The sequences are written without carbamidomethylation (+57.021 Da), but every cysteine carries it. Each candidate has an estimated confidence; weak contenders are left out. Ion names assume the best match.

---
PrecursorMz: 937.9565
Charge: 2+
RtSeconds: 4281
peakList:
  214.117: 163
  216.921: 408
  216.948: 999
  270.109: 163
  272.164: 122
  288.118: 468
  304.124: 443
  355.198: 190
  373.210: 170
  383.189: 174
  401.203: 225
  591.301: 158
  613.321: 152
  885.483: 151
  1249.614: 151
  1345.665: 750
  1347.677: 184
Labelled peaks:
y5: 591.301
y12: 1345.665
b3: 288.118
b4: 401.203
b3-18: 270.109
b4-18: 383.189
a4: 373.210
Likeliest peptide: ESALEPMNGEIIDDTLK (prob. 90%)
Precursor error: +0.3 ppm
Cleavages seen: 4 of 16
Neutral mass: 1873.898 Da
Residues the ladder does not order: E1-A3, P6-I12, D13-K17

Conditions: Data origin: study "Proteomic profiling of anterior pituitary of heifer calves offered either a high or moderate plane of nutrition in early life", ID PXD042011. Source organism: Bos taurus. Sample details: material: anterior pituitary; time: 21 weeks of age. Protease: trypsin. The instrument in this experiment was Q Exactive HF; ions were fragmented by HCD.